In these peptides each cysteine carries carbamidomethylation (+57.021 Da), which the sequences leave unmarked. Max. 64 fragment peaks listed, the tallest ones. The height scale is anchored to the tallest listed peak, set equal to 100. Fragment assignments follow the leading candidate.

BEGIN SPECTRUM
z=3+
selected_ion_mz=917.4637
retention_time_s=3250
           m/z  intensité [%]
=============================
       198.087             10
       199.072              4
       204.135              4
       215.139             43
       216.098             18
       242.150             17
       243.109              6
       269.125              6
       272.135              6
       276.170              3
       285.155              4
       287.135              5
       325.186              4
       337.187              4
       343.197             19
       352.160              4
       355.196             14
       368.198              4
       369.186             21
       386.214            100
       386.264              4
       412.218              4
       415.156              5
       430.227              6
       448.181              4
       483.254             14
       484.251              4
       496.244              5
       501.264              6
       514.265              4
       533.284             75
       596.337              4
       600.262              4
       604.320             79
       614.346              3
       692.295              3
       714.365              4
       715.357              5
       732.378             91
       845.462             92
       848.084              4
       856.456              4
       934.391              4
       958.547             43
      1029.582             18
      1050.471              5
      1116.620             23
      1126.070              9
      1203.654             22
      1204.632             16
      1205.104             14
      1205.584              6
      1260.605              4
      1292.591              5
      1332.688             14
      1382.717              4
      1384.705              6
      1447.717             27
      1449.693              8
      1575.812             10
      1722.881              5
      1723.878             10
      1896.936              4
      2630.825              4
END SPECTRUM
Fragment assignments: {"y3": 386.214, "y7": 845.462, "y6": 732.378, "y5": 604.320, "y4": 533.284, "b2": 215.139, "y8": 958.547, "y13": 1447.717, "y10": 1116.620, "y11": 1203.654, "y3-NH3": 369.186, "b3": 343.197, "int QS": 216.098, "y9": 1029.582, "int LQ": 242.150, "y12": 1332.688, "b5-H2O": 483.254, "y15 13C": 1723.878, "int QS-H2O": 198.087, "y14": 1575.812, "y2-NH3": 272.135, "int QSA-H2O": 269.125, "int NQ": 243.109, "b5": 501.264, "b4": 430.227, "y6-NH3": 715.357, "int QSA": 287.135, "int NQGD": 415.156, "y15": 1722.881, "b6-H2O": 596.337, "b3-H2O": 325.186, "b4-H2O": 412.218, "y3-H2O": 368.198, "b8": 856.456, "b5-H2O 13C": 484.251, "int QGDF": 448.181, "int FK": 276.170, "b6": 614.346}
Possible sequences:
- TLQSALNQGDFKDESSAILQAFPNR 99%
Modifications: none | Mass error: +0.8 ppm | From protein: Bifunctional enzyme IspD/IspF (ispDF, A0A1A9H7X8) | Residues: 191-215 | Protein's organism: Helicobacter pylori

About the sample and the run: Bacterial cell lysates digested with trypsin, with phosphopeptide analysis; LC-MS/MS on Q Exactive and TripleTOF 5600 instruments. Sample conditions: organism: Helicobacter pylori. The protease used was trypsin.